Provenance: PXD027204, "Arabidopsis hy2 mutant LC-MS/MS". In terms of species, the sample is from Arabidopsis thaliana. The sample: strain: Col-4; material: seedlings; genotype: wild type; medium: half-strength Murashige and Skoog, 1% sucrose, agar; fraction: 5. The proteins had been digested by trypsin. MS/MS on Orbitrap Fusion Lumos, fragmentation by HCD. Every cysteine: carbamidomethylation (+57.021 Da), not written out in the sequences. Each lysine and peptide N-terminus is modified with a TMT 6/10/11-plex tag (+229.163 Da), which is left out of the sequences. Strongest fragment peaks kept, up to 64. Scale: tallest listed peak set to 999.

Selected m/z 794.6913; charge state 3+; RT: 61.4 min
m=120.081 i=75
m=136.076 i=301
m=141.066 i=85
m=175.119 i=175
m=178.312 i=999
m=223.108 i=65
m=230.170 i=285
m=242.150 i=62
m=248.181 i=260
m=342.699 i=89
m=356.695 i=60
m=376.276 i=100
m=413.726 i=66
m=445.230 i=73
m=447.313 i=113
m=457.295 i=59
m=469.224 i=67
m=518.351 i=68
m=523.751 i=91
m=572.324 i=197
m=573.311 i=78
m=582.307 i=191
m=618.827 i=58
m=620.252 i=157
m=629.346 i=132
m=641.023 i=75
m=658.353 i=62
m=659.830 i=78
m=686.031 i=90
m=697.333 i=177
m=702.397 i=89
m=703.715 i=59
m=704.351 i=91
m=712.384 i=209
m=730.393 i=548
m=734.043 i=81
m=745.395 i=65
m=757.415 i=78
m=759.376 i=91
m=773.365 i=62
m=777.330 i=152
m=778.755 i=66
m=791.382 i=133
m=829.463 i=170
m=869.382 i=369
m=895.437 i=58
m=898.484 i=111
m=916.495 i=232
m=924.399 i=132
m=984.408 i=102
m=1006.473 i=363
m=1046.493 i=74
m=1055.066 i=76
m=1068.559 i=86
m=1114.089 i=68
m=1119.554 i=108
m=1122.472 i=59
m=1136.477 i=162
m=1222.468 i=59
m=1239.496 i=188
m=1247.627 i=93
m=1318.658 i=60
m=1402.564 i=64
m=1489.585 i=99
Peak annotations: y1 +R 175.119; y3 +YM 469.224; y4 +I 582.307; y5 +D 697.333; y7 +GD 869.382; y8 +D 984.408; b3 +GIG 457.295; b4 +D 572.324; b5 +G 629.346; b6 +T 730.393; b7 +V 829.463; b8 +S 916.495; y11-CH4SO 1239.496; y12-CH4SO 1402.564; y13-CH4SO 1489.585; b6-H2O 712.384; b8-H2O 898.484; a6 702.397; Imm-Y 136.076; cleaved tag 230.170
Call: GIGDGTVSYGM(ox)DDGDDIYMR
Confidence: 0.90
Other candidates: n/a
Mods: oxidation on M11
Precursor mass error: +7.0 ppm
Bond coverage: 12 of 19
Observed mass: 2381.052 Da